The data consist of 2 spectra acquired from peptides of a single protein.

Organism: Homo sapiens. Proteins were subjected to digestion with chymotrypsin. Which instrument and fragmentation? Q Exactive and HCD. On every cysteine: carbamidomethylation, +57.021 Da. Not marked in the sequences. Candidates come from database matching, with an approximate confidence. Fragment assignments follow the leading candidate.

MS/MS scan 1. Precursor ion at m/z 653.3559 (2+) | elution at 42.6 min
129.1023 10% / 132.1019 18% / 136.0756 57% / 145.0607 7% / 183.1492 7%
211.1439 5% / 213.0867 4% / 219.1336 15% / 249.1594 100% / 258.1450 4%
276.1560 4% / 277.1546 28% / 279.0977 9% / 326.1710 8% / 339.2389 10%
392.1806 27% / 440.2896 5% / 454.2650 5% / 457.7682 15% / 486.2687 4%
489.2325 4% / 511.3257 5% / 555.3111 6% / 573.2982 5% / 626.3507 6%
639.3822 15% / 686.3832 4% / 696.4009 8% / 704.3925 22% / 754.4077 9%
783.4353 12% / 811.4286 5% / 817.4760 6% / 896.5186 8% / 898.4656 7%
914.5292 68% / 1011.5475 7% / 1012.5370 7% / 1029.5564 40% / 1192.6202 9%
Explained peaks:
  132.1019 y1
  136.0756 Imm-Y
  145.0607 int. GS
  183.1492 int. PI-CO
  211.1439 int. PI
  213.0867 int. DP
  219.1336 y2
  249.1594 a2
  258.1450 y3-H2O
  276.1560 y3
  277.1546 b2
  279.0977 int. YD
  326.1710 int. DPI
  339.2389 int. PIK
  392.1806 b3
  440.2896 int. PIKT
  454.2650 int. DPIK
  457.7682 y9++
  489.2325 b4
  511.3257 int. PIKTA
  639.3822 int. PIKTAQ
  686.3832 y7-H2O
  704.3925 y7
  817.4760 y8
  896.5186 y9-H2O
  914.5292 y9
  1011.5475 y10-H2O
  1012.5370 b9-H2O
  1029.5564 y10
  1192.6202 y11
Leading candidate: IYDPIKTAQGSL (almost certain, 99%)

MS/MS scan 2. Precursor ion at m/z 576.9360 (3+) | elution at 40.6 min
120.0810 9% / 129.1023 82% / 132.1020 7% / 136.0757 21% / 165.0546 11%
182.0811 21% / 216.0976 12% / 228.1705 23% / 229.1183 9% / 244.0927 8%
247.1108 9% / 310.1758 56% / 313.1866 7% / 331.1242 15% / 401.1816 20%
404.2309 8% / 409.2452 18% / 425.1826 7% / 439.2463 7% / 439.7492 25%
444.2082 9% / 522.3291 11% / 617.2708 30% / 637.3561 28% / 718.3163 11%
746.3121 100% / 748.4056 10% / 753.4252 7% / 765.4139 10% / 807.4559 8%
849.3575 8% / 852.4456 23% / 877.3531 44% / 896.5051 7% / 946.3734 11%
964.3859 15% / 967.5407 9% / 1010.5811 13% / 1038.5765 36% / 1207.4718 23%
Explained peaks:
  136.0757 Imm-Y
  182.0811 y1
  216.0976 int. SQ
  228.1705 int. VK
  229.1183 int. DI
  244.0927 int. QD
  310.1758 y2
  331.1242 int. SQD
  409.2452 y3
  444.2082 int. SQDI
  522.3291 y4
  617.2708 b5
  637.3561 y5
  718.3163 a6
  746.3121 b6
  765.4139 y6
  849.3575 a7
  852.4456 y7
  877.3531 b7
  946.3734 b8-H2O
  964.3859 b8
  1207.4718 b10
Leading candidate: MDRVDEMSQDIVKY (almost certain, 99%)

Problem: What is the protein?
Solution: Eukaryotic translation initiation factor 3 subunit H (EIF3H, O15372).

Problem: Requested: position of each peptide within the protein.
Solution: IYDPIKTAQGSL (151-162), MDRVDEMSQDIVKY (247-260).

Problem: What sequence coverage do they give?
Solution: Coverage by residue: 26 of 352 (7%).